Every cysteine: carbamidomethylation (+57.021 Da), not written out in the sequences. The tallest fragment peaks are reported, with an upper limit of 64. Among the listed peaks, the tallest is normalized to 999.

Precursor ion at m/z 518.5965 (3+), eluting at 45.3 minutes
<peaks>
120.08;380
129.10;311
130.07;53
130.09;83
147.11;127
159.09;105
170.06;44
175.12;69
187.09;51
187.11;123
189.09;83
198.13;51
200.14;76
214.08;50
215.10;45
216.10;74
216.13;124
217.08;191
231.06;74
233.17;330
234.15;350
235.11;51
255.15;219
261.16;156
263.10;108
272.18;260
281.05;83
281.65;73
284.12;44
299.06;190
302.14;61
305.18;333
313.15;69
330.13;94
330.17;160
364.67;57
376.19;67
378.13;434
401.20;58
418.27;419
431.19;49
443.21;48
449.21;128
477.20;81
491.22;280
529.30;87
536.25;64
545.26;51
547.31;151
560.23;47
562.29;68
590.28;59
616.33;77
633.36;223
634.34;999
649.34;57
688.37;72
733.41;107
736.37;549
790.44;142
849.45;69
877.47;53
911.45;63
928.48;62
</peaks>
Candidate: IFDDVSSGVSQ(deam)LASK
Estimated probability: 99%
Other candidates: none in contention
Modifications: deamidation on Q11
Monoisotopic mass: 1552.7621 Da
Backbone bonds with an ion: 13 of 14
Peak identities: 120.08 (imm(F)), 129.10 (y1-H2O), 130.09 (y1-NH3), 147.11 (y1), 187.11 (int. VS), 189.09 (int. SQ(deam)-CO), 215.10 (int. DV), 216.13 (y2-H2O), 217.08 (int. SQ(deam)), 231.06 (int. DD), 233.17 (a2), 234.15 (y2), 235.11 (int. FD-CO), 261.16 (b2), 263.10 (int. FD), 284.12 (int. DVS-H2O), 302.14 (int. DVS), 305.18 (y3), 330.13 (int. DDV), 330.17 (int. SQ(deam)L), 376.19 (b3), 378.13 (int. FDD), 401.20 (int. SQ(deam)LA), 418.27 (y4), 477.20 (int. FDDV), 491.22 (b4), 529.30 (y5-H2O), 547.31 (y5), 562.29 (a5), 590.28 (b5), 616.33 (y6-H2O), 634.34 (y6), 733.41 (y7), 790.44 (y8), 877.47 (y9)

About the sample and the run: Sample species: Homo sapiens. The protease here was trypsin. The spectra were recorded with HCD fragmentation.